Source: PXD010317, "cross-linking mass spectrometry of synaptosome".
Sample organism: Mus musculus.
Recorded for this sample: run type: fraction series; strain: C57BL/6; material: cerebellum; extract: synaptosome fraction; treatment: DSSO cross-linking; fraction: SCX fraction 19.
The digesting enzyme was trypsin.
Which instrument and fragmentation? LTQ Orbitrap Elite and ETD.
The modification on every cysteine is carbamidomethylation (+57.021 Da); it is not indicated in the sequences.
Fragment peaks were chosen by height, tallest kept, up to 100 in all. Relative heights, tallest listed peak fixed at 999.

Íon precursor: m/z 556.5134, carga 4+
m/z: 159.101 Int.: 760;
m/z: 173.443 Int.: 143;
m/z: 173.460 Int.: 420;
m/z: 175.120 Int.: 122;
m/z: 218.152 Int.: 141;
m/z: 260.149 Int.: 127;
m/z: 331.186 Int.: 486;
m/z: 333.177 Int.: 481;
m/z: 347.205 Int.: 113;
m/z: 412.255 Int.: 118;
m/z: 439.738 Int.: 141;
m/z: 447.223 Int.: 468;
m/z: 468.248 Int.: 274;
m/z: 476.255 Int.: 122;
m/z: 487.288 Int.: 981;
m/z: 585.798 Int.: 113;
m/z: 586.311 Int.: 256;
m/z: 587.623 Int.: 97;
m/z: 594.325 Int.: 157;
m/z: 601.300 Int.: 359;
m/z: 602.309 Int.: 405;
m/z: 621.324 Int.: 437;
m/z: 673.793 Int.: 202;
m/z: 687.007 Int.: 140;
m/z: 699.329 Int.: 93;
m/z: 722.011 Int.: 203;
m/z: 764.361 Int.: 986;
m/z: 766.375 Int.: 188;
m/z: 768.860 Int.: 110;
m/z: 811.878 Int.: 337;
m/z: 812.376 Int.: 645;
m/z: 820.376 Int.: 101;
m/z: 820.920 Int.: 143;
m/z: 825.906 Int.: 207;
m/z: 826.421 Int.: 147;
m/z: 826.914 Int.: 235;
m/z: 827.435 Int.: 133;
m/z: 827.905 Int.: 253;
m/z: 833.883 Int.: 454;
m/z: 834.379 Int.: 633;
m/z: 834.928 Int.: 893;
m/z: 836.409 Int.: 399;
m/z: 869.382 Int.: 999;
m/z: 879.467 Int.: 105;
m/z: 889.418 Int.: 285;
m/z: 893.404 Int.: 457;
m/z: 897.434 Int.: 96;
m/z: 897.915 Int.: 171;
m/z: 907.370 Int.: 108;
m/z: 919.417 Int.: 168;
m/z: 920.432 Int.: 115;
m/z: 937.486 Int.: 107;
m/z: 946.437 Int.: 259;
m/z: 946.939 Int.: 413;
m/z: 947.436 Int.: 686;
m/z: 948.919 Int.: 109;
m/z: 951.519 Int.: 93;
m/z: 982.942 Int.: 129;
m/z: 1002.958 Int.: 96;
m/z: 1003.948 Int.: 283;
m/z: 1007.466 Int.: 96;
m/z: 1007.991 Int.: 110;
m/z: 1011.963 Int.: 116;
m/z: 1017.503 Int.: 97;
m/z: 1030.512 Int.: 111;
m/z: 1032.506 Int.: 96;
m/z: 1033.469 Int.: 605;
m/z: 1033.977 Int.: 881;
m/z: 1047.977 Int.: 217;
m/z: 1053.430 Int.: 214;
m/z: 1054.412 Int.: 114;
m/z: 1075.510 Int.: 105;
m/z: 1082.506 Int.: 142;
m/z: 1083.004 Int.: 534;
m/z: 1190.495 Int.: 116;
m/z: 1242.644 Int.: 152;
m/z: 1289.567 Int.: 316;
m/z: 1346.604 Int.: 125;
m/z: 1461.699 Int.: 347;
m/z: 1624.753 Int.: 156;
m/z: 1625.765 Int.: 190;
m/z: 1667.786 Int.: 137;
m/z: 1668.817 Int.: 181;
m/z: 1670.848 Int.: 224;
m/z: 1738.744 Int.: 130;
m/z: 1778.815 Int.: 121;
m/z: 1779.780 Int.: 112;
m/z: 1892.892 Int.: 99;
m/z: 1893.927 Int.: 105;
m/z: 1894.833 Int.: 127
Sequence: ISDNGPYECHVGIYDRATR
Estimated confidence: 99%
Competing matches: none close
Modifications: only the fixed ones
Theoretical neutral mass: 2222.0175 Da
Mass error: +3.2 ppm
Matched intensity: 58%
Protein's organism: Mus musculus
What each peak is: 159.101: z(1), 175.120: y(1), 218.152: c(2), 260.149: z(2), 331.186: z(3), 333.177: c(3), 347.205: y(3), 439.738: z(7)++, 447.223: c(4), 468.248: z(8)++, 487.288: z(4), 586.311: z(10)++, 601.300: c(6), 602.309: z(5), 673.793: c(12)++, 764.361: c(7), 811.878: c(14)++, 812.376: z(13)++, 869.382: c(15)++, 879.467: z(7)+H, 889.418: z(15)++, 893.404: c(8), 946.437: z(16)++, 946.939: z(16)++ 13C, 947.436: c(16)++, 982.942: c(17)++, 1003.948: z(17)++, 1033.469: c(18)++, 1033.977: c(18)++ 13C, 1053.430: c(9), 1190.495: c(10), 1289.567: c(11), 1346.604: c(12), 1461.699: z(12)+H, 1624.753: z(13)+H, 1625.765: z(13)+H 13C